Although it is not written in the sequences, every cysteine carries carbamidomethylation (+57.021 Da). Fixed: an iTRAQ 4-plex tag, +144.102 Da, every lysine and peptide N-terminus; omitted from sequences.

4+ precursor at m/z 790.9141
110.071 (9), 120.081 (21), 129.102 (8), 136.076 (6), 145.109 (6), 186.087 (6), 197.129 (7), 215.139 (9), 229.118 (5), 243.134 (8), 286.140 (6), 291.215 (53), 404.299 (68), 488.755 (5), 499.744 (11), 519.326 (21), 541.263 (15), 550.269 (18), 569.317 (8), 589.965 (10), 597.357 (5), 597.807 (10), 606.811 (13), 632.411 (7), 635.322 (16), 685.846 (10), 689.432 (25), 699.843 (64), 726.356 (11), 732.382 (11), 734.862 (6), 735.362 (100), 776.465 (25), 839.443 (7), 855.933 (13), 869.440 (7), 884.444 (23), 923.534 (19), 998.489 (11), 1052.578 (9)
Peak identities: 291.215 y1+ +K, 404.299 y2+ +I, 519.326 y3+ +D, 632.411 y4+ +L, 689.432 y5+ +G, 776.465 y6+ +S, 923.534 y7+ +F, 1052.578 y8+ +E, 569.317 b4+, 732.382 b5+ +Y, 869.440 b6+ +H, 998.489 b7+ +E, 499.744 b7++, 550.269 b8++ +T, 606.811 b9++ +L, 635.322 b10++ +G, 699.843 b11++ +E, 735.362 b12++ +A, 855.933 b14++ +LQ, 884.444 b15++ +G, 589.965 b15+++, 541.263 b8-H2O++, 597.807 b9-H2O++, 726.356 b12-H2O++, 186.087 int. QG, 197.129 int. TL-H2O, 215.139 int. TL, 229.118 int. VE, 243.134 int. EL, 286.140 int. GVE, 110.071 imm H, 120.081 imm F, 136.076 imm Y, 145.109 intact tag
Proposed sequence: SISHYHETLGEALQGVELEFSGLDIK (firm, 99%)
PTMs: only the fixed ones; Elemental formula: C136[13C]6H222N34[15N]2O45; Monoisotopic mass: 3159.6332 Da; Mass error: -1.9 ppm; Intensity explained: 94%; Protein match: Transmembrane 9 superfamily member 3 (Tm9sf3, Q9ET30); Residues: 70-95; Organism: Mus musculus; Neutral mass: 3159.627 Da; Residues whose order the peaks leave open: S1-H4, L13-Q14, V16-L18

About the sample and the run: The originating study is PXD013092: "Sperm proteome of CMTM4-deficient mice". Source organism: Mus musculus. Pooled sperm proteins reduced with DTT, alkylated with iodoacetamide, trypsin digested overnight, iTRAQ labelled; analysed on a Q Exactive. The sample: material: sperm; itraq mix: Cmtm4 knockout and wild type. The peptides come from proteins digested with trypsin. The instrument was Q Exactive.